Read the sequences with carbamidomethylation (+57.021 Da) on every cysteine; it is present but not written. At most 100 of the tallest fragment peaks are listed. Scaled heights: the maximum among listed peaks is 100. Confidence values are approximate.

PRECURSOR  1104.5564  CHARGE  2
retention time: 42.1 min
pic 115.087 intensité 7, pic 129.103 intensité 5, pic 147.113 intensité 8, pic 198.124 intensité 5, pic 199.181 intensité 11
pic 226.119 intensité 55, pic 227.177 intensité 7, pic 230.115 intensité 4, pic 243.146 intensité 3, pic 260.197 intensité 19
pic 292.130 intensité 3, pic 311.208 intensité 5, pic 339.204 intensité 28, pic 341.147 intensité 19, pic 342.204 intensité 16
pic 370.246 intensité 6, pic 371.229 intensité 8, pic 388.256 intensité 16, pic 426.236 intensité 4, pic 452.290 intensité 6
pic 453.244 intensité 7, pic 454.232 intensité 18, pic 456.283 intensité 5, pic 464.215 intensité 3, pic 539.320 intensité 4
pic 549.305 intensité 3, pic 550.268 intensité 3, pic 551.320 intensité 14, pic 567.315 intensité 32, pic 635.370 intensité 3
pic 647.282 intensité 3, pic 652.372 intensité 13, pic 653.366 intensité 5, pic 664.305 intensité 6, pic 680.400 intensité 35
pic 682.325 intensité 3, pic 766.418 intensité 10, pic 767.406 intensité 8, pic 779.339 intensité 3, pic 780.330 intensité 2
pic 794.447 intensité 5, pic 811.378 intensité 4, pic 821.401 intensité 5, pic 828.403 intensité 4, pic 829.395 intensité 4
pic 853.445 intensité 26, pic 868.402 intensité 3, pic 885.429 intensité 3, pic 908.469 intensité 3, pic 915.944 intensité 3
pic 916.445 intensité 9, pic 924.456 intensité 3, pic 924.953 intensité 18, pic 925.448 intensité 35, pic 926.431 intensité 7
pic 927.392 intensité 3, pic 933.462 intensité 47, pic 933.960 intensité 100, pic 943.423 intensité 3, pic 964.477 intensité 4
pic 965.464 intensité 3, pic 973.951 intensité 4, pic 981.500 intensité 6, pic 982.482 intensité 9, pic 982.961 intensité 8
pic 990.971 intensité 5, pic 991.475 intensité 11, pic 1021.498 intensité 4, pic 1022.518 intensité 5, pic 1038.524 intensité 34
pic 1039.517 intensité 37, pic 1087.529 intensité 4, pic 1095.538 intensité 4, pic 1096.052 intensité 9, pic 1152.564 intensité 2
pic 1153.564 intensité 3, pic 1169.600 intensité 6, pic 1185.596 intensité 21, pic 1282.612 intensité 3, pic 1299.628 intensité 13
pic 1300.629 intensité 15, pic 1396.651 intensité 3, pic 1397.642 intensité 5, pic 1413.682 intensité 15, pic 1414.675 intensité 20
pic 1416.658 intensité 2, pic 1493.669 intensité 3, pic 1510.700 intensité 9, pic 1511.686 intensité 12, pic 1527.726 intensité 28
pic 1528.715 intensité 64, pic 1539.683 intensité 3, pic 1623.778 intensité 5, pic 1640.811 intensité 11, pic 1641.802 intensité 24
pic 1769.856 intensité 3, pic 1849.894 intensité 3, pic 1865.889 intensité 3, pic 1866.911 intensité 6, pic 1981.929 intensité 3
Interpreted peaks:
- y1 +K, 147.113
- y2 +L, 260.197
- y3 +Q, 388.256
- y4 +Y, 551.320
- y5 +T, 652.372
- y6 +N, 766.418
- y7 +S, 853.445
- y8 +Q, 981.500
- y9 +G, 1038.524
- y10 +F, 1185.596
- y11 +N, 1299.628
- y12 +N(deam), 1414.675
- y13 +N, 1528.715
- y14 +I, 1641.802
- y14(2+), 821.401
- y15 +Q, 1769.856
- y15(2+), 885.429
- y16 +P, 1866.911
- y16(2+), 933.960
- y17 +D, 1981.929
- y17(2+), 991.475
- b2 +IL, 227.177
- b3 +D, 342.204
- b5 +PQ, 567.315
- b6 +I, 680.400
- b7 +N, 794.447
- y1-H2O, 129.103
- y3-H2O, 370.246
- y3-NH3, 371.229
- y8-NH3, 964.477
- y9-NH3, 1021.498
- y11-NH3, 1282.612
- y12-H2O, 1396.651
- y12-NH3, 1397.642
- y13-H2O, 1510.700
- y13-NH3, 1511.686
- y14-H2O, 1623.778
- y16-NH3, 1849.894
- y16-H2O(2+), 924.953
- y16-NH3(2+), 925.448
- y17-NH3(2+), 982.961
- b5-H2O, 549.305
- b10-H2O, 1152.564
- b10-NH3, 1153.564
- a2, 199.181
- a5, 539.320
- p-H2O(2+), 1095.538
- p-NH3(2+), 1096.052
- int. PQ-CO, 198.124
- int. PQ, 226.119
- int. YQ, 292.130
- int. PQI, 339.204
- int. DPQ, 341.147
- int. PQIN, 453.244
- int. LDPQ, 454.232
- y11 M+1, 1300.629
Likeliest peptide: ILDPQINN(deam)NFGQSNTYQLK (50%) / ILDPQINNN(deam)FGQSNTYQLK (30%) / ILDPQINNNFGQ(deam)SNTYQLK (10%)
Protein match: Transmembrane protease serine 11A (TMPRSS11A, Q6ZMR5)
Location: 57-75

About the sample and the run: Species sampled: Homo sapiens. Enzyme used for proteolysis: trypsin. The technique used to fragment the peptides was HCD.